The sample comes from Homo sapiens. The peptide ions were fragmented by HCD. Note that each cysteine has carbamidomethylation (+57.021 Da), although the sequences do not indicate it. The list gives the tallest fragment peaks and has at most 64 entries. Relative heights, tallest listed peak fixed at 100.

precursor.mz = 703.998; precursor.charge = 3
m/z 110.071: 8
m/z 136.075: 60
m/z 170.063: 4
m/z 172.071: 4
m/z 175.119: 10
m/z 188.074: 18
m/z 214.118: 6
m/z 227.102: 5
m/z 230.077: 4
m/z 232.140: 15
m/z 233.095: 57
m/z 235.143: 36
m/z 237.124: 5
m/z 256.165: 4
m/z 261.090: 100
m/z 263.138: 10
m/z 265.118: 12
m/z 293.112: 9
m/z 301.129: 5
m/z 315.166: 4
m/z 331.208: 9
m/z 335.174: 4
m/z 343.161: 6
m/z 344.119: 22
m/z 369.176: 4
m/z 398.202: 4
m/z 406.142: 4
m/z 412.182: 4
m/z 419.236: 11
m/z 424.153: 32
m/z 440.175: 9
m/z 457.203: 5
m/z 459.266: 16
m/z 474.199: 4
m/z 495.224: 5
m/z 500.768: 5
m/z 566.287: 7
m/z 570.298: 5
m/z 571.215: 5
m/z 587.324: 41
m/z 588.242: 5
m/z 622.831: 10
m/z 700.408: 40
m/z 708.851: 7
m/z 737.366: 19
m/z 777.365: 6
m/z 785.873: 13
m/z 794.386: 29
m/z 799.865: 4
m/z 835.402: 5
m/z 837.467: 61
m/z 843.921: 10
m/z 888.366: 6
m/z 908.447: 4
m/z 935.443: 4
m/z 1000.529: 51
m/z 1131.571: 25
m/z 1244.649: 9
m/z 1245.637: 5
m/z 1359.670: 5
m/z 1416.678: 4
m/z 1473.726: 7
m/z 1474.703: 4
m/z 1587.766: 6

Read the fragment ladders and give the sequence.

A precursor at m/z 703.998 with charge 3+ means a neutral mass of 2108.972 Da.

y ladder as read from the C-terminus, with water plus a proton (19.018) as the base:
y1 175.119: +156.101 = R
y2 232.140: +57.021 = G
y3 331.208: +99.068 = V
y4 459.266: +128.058 = Q
y5 587.324: +128.058 = Q
y6 700.408: +113.084 = L/I
y7 837.467: +137.059 = H
y8 1000.529: +163.062 = Y
y9 1131.571: +131.042 = M
y10 1244.649: +113.078 = L/I
y11 1359.670: +115.021 = D
y? 1473.726: +114.056 = perhaps N, or G + G
y? 1587.766: +114.040 = N
Gap from the last y ion to MH+: 522.21 = an unassigned stretch

b series, N-terminal residue first, counted from a proton (1.007):
b2 261.090: +260.083 = a gap, perhaps E + M
b3 424.153: +163.063 = Y

Given the precursor mass, the b ion at 424.153 and the y ion at 1587.766 break bonds that are 99.07 apart: V

That gives <260.083>YVN<114.056>DLMYHLQQVGR; these steps do not settle the rest. Each L may be isoleucine.

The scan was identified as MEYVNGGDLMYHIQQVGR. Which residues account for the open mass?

260.083 = ME (calculated 260.083)
114.056 = GG (calculated 114.043)
Whole peptide: calculated 2108.977 Da, measured 2108.972.

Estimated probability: 99%
Identified fragments:
175.119,y1 +R
232.140,y2 +G
331.208,y3 +V
459.266,y4 +Q
587.324,y5 +Q
700.408,y6 +I
837.467,y7 +H
419.236,y7²⁺
1000.529,y8 +Y
500.768,y8²⁺
1131.571,y9 +M
566.287,y9²⁺
1244.649,y10 +L
622.831,y10²⁺
1359.670,y11 +D
708.851,y12²⁺ +G
1473.726,y13 +G
737.366,y13²⁺
1587.766,y14 +N
794.386,y14²⁺
843.921,y15²⁺ +V
261.090,b2 +ME
424.153,b3 +Y
570.298,y5-NH3
785.873,y14-NH3²⁺
835.402,y15-NH3²⁺
406.142,b3-H2O
233.095,a2
172.071,int NG
214.118,int VN
230.077,int GGD
235.143,int YV-CO
263.138,int YV
265.118,int EY-CO
293.112,int EY
301.129,int YH
343.161,int GGDL
344.119,int NGGD
110.071,immonium H
136.075,immonium Y